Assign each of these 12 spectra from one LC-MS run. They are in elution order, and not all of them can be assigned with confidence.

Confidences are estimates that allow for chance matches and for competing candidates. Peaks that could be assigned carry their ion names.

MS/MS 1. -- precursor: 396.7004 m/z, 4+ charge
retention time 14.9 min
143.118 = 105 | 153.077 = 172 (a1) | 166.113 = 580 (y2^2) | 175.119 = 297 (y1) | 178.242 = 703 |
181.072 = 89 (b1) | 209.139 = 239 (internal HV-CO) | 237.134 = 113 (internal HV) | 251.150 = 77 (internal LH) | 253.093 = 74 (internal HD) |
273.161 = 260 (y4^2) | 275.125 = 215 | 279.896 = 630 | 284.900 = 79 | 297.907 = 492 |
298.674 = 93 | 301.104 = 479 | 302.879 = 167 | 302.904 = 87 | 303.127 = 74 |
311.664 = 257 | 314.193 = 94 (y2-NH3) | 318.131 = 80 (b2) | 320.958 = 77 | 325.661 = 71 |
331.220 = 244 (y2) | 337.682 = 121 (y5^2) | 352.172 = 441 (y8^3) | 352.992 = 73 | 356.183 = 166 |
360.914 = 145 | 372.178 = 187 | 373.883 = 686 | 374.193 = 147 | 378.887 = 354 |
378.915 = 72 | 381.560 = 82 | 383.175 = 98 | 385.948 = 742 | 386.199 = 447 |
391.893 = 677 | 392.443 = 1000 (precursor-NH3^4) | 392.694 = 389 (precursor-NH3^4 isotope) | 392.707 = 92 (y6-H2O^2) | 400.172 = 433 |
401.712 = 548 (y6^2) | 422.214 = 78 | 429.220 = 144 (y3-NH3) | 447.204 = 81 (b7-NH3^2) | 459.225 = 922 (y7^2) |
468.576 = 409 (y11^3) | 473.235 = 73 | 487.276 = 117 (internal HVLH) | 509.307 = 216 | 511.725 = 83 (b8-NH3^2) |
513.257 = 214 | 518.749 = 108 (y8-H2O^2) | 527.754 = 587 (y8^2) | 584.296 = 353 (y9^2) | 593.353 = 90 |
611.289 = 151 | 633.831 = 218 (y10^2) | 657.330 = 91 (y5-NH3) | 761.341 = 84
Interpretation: [Carbamyl]-HHVLHDQEVDRR
Reliability: fair, 75%

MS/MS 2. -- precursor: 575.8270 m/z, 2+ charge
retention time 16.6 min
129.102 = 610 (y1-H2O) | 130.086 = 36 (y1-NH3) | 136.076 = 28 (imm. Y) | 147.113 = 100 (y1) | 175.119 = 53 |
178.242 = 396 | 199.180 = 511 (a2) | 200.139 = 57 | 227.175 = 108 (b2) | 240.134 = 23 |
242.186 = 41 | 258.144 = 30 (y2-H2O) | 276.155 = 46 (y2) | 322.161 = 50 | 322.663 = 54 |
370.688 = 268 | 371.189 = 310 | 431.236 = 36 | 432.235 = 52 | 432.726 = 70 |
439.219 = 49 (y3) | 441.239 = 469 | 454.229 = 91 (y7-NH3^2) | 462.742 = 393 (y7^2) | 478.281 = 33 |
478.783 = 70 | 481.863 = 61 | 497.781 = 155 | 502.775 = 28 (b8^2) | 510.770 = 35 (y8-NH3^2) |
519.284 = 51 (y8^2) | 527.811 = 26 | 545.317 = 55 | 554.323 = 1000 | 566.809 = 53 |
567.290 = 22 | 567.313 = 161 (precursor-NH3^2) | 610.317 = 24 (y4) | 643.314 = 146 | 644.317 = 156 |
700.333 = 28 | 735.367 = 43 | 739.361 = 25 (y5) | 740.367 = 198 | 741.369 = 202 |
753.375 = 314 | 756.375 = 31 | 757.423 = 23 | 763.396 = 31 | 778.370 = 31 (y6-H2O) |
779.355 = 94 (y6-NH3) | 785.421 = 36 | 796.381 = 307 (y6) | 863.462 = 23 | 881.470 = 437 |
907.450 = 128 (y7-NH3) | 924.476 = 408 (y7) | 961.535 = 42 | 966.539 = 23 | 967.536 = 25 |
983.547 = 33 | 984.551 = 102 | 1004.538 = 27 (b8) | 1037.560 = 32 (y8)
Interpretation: LIKGEK[Carbamyl]YEK
Reliability: tentative, 60%
Lower-ranked matches: LIK[Carbamyl]GEKYEK (speculative, 5%)
The doubt is over which residue is modified.

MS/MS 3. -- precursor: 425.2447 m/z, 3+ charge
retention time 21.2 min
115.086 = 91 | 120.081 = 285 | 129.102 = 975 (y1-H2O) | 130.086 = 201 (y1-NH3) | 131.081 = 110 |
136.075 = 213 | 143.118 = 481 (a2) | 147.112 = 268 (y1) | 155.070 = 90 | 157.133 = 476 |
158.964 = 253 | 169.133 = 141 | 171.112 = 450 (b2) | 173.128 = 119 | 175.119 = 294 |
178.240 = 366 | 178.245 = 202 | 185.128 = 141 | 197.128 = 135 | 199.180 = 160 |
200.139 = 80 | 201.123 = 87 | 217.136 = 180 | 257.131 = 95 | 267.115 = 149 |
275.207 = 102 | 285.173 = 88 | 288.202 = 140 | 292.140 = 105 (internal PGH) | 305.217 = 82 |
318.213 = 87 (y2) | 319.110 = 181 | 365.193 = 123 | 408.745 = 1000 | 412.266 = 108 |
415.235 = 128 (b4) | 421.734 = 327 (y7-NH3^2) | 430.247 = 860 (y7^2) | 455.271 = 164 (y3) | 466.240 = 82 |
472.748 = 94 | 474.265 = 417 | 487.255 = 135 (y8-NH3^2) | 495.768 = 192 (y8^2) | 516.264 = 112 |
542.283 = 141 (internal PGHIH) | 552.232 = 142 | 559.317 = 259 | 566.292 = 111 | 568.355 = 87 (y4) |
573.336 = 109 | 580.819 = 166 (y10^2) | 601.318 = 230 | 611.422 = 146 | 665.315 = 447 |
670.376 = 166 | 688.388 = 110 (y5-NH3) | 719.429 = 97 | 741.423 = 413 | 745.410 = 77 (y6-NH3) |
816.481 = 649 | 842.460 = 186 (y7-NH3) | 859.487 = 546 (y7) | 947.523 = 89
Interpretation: IGIMPGHIHK[Carbamyl]K
Reliability: good, 85%
Calculated mass: 1272.7125 Da
Bonds covered: 8 of 10
Residues the ladder does not order: P5-H7

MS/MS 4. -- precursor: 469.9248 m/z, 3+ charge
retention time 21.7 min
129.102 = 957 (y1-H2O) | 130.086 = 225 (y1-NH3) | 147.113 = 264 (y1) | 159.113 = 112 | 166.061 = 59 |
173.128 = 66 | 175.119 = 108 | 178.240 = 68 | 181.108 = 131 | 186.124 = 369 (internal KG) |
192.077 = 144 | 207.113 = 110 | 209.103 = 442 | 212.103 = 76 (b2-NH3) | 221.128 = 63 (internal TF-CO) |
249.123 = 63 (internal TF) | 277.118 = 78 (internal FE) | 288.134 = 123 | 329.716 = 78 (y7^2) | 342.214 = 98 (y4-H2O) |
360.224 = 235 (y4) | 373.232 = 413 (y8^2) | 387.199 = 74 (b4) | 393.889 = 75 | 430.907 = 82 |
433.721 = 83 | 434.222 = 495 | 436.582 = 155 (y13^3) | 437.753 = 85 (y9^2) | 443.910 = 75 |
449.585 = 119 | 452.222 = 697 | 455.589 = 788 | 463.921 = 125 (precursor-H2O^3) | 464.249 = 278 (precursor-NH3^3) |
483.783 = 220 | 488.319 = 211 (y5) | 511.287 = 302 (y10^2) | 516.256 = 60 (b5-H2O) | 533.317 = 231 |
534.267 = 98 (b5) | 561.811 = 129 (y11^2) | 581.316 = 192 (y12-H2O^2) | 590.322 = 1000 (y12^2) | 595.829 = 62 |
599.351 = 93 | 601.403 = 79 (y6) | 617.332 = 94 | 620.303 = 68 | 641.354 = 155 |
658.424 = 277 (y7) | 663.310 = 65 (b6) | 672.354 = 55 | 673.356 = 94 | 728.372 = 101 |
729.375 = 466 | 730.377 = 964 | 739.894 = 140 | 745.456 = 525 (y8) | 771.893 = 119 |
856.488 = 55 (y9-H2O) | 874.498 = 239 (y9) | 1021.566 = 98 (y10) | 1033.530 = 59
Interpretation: [Carbamyl]-GKGTFESGLKGGVK
Reliability: fair, 70%
Lower-ranked matches: GK[Carbamyl]GTFESGLKGGVK (speculative, 15%)
The doubt is over which residue is modified.

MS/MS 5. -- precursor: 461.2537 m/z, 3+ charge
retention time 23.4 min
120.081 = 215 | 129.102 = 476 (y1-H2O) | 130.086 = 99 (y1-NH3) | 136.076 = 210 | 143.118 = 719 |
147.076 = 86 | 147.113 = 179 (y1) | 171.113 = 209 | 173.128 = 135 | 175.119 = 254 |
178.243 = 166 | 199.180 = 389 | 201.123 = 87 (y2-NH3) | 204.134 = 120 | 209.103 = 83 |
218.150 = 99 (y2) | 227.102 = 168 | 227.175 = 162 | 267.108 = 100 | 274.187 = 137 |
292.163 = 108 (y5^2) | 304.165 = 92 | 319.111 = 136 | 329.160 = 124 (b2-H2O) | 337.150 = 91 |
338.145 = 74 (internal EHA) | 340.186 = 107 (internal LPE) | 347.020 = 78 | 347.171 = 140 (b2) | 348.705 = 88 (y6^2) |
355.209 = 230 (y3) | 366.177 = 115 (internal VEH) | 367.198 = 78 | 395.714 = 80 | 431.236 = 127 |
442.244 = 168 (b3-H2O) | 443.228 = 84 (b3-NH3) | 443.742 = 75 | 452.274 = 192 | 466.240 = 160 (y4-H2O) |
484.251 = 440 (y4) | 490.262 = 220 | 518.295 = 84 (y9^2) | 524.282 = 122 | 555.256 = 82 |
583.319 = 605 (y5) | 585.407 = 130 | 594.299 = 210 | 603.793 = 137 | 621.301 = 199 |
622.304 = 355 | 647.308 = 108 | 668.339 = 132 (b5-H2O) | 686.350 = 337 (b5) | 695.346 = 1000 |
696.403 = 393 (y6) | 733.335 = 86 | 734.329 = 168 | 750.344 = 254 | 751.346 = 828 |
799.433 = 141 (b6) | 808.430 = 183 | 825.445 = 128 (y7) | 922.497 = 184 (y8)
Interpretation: KW[Dioxidation]LPELVEHAK
Reliability: good, 90%
Calculated mass: 1380.7402 Da
Bonds covered: 9 of 10
Residues the ladder does not order: K1-W2

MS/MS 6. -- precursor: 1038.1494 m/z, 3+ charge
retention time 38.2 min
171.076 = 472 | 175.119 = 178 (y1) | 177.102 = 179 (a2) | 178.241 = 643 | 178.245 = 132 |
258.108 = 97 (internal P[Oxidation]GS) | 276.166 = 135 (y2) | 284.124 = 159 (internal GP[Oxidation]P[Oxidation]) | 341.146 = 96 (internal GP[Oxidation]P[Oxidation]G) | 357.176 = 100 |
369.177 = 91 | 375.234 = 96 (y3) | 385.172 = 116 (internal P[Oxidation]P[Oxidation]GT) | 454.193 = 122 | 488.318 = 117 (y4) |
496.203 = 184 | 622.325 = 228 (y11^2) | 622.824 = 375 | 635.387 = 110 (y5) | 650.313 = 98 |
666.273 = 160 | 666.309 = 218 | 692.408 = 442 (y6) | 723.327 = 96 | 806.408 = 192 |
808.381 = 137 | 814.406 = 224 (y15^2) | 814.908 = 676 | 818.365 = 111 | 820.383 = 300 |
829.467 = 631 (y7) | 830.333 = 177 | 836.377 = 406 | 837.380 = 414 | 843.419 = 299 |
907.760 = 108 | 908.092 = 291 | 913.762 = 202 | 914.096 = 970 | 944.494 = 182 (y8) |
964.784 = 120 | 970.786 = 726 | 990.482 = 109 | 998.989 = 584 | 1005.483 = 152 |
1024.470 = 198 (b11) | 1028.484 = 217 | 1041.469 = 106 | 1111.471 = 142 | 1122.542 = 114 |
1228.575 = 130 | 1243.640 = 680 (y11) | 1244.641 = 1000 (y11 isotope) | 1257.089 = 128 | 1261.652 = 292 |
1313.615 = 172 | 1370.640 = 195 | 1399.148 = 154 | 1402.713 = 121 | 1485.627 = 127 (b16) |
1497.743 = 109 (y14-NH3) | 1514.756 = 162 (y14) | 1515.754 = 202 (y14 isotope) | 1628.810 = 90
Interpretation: GFP[Oxidation]GPP[Oxidation]GPDGLP[Oxidation]GSM[Oxidation]GP[Oxidation]P[Oxidation]GTP[Oxidation]SVDHGFLVTR
Reliability: speculative, 30%

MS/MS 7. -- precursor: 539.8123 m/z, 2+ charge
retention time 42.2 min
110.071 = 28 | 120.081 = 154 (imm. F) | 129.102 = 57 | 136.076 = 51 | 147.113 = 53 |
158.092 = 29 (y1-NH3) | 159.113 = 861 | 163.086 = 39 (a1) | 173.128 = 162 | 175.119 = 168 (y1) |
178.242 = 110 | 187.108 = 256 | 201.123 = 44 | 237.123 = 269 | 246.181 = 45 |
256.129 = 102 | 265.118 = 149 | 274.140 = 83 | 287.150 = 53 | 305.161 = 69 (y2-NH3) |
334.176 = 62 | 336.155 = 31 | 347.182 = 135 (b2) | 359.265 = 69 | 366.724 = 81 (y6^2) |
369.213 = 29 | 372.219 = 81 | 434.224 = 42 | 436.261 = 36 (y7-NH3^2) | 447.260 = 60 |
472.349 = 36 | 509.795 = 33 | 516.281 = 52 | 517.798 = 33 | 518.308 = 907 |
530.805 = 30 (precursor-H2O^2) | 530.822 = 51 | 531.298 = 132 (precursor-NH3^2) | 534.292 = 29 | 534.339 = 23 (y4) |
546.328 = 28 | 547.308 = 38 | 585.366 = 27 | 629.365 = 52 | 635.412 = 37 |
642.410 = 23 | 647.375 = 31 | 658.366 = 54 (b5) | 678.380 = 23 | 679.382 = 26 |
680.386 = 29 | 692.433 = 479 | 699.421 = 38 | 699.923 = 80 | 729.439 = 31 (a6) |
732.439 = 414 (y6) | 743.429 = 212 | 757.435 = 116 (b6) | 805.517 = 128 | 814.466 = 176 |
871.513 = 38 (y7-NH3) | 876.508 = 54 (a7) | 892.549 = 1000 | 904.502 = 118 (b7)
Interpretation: [Carbamyl]-FRPTLVFR
Reliability: fair, 75%

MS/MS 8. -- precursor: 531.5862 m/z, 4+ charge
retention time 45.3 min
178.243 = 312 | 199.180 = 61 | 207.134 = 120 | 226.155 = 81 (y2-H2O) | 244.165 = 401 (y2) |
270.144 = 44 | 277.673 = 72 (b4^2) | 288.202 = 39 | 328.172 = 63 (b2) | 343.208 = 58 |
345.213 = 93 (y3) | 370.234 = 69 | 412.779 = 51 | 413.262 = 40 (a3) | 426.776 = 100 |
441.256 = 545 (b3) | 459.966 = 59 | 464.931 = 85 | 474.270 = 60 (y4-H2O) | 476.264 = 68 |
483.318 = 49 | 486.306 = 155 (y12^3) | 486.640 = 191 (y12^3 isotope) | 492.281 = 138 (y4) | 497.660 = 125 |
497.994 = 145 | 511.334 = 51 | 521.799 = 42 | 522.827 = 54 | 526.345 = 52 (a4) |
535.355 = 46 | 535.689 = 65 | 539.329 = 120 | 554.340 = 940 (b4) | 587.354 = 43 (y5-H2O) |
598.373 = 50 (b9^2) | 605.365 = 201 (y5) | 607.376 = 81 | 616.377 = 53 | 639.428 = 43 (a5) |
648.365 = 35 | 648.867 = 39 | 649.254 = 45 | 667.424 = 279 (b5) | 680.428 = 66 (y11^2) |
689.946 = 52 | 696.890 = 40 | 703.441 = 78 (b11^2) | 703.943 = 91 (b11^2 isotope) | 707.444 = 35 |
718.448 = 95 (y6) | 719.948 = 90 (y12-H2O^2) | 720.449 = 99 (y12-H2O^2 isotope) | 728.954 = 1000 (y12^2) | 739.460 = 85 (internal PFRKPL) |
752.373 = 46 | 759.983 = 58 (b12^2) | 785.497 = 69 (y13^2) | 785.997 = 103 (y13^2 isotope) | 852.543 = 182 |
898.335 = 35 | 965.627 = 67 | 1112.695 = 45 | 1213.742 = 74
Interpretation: [Carbamyl]-RQILLPFRKPLIIFTPK
Reliability: fair, 80%

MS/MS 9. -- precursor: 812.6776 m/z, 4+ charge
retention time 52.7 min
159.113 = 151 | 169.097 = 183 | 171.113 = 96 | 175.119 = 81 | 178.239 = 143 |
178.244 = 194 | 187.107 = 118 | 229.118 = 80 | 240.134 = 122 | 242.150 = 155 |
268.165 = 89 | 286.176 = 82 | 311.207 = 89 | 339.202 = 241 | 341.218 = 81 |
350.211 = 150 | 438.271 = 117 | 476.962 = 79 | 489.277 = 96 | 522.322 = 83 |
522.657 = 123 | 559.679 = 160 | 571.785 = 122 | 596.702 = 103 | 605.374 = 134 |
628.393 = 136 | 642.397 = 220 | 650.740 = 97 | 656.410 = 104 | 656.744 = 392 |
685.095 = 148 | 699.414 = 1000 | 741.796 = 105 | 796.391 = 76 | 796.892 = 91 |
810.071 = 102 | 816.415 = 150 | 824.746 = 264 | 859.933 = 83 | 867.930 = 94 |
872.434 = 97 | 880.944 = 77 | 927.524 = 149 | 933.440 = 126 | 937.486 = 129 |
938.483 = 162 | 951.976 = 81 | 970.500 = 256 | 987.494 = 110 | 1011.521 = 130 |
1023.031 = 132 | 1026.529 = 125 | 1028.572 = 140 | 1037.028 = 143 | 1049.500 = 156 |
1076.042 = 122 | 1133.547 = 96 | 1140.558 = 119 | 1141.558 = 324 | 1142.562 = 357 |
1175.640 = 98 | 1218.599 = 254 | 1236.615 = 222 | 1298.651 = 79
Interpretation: no peptide assigned

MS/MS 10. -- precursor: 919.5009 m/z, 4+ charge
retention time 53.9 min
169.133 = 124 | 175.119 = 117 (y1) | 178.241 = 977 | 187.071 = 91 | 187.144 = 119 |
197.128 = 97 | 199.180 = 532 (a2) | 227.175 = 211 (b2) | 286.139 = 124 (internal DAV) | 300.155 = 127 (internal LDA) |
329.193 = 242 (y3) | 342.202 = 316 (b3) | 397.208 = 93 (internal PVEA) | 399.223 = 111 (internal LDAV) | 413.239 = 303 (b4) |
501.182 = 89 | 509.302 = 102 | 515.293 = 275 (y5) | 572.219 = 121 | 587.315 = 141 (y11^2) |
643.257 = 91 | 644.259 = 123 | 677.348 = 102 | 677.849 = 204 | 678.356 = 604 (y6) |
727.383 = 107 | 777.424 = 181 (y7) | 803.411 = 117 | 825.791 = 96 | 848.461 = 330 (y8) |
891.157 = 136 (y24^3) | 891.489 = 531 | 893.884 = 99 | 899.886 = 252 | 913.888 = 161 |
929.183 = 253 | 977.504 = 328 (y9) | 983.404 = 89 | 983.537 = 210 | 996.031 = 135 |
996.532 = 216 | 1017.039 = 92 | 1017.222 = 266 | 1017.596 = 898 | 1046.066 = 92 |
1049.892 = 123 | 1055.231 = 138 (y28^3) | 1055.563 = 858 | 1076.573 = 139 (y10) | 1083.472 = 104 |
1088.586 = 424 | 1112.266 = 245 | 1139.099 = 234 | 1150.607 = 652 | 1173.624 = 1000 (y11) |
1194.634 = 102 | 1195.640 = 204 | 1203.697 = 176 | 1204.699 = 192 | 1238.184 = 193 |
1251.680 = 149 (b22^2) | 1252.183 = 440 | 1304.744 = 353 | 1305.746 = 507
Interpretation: LLDAVDTYIPVPARDLEKPFLLPVEAVYSVPGR and a sodium ion in place of a proton (+21.982 Da), position not fixed by the fragments
Reliability: tentative, 40%

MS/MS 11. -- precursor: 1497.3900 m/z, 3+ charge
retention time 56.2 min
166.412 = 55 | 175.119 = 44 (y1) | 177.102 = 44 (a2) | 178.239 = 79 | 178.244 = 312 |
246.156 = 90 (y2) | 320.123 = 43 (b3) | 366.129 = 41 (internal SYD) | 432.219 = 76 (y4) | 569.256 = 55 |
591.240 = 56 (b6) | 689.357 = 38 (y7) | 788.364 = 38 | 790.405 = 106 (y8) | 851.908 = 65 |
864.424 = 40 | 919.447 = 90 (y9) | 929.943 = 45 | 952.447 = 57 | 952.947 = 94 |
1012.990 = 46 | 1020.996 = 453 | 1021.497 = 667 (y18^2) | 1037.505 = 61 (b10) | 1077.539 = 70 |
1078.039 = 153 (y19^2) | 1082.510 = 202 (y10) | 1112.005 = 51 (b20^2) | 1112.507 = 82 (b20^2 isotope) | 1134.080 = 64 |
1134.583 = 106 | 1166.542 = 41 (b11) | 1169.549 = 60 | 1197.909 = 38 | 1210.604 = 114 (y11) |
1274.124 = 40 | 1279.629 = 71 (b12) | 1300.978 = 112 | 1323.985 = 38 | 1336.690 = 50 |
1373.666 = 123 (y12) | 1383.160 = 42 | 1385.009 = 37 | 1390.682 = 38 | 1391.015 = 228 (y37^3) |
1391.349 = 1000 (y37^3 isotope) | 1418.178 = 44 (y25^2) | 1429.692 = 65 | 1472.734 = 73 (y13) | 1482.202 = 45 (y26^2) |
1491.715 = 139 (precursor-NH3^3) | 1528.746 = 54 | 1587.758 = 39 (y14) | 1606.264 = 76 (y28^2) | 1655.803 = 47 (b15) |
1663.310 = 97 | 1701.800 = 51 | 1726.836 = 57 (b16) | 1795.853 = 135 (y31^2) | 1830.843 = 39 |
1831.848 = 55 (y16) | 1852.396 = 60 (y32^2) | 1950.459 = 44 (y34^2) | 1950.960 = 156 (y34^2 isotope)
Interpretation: GFDPSSPVLHELTFQAMSYDLLPIEN[Deamidated]DVYKYETSGIGEAR
Reliability: speculative, 30%

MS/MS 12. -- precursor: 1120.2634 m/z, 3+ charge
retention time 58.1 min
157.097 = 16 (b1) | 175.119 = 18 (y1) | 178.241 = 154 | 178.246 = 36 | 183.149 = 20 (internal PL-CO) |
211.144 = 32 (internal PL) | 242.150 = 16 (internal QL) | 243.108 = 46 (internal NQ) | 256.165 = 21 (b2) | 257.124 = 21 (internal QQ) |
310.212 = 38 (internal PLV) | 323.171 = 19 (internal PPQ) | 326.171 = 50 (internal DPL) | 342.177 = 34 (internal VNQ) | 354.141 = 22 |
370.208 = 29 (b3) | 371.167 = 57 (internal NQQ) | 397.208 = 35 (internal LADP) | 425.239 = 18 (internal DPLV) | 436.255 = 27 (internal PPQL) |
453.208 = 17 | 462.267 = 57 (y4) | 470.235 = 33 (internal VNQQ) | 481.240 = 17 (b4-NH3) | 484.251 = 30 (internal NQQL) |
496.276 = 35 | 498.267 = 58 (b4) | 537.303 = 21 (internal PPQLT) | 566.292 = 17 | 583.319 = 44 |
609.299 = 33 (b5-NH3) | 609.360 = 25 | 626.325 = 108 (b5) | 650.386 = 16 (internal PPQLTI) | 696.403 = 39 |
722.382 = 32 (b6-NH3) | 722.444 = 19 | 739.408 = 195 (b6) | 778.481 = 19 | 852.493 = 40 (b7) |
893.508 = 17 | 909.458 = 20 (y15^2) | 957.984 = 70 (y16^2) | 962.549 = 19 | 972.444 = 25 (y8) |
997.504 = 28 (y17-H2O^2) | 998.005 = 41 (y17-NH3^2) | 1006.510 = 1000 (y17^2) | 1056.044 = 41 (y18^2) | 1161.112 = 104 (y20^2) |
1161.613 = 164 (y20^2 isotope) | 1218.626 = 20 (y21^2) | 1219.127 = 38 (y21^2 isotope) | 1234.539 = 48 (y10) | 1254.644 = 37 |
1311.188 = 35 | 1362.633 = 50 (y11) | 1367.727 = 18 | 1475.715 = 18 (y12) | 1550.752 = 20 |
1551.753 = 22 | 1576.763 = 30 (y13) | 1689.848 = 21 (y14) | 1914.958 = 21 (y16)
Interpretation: [Carbamyl]-LVNQQLLADPLVPPQLTIKDFYMTDSISR
Reliability: good, 90%
Calculated mass: 3357.7643 Da
Bonds covered: 21 of 28
Residues the ladder does not order: P10-L11, D20-F21, Y22-D25, S26-S28

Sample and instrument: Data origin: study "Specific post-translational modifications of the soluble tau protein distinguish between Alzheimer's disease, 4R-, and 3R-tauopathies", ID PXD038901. The sample was sourced from Homo sapiens. Experimental condition: material: post mortem brain cortex. The proteins had been digested by trypsin. These are HCD spectra acquired on Orbitrap Fusion Lumos.